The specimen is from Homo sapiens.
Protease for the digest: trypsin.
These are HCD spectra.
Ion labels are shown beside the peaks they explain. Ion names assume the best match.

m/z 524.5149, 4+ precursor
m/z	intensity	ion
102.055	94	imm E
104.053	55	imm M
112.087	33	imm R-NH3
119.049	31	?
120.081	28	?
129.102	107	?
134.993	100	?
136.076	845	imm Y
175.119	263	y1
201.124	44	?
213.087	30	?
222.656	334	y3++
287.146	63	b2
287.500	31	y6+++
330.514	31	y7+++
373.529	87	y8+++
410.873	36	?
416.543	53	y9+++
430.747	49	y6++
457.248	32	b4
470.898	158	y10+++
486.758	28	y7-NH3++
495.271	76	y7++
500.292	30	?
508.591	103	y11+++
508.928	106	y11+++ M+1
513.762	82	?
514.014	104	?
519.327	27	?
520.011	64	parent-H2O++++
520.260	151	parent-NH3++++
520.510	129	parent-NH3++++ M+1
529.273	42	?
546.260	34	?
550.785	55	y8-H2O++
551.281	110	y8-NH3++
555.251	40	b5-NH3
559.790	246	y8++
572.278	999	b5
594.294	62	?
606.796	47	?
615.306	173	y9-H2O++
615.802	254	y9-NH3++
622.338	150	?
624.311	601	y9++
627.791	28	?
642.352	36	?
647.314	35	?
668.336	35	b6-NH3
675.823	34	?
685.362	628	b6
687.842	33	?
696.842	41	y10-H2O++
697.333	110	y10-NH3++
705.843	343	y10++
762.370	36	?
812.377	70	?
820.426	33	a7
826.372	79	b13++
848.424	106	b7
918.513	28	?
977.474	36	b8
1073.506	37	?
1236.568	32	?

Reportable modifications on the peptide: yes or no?
Yes. Modification entry: carbamylation on the N-terminus.

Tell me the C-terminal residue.
That is arginine (R).

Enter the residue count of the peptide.
The peptide has 16 residues.

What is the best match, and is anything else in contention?
[+43.0058]-SRLGDLYEEEMRELRR
Certainty: 0.99

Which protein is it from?
Vimentin (VIM, P08670), residues 144 to 159.

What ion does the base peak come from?
What appears at m/z 572.278 is b5, namely the first 5 residues (SRLGD), charge 1+.

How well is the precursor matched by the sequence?
Since the calculated m/z is 524.5142, the error works out to +1.4 ppm.

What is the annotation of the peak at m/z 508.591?
The ion at m/z 508.591 is y11+++, corresponding to the last 11 residues (LYEEEMRELRR), charge 3+.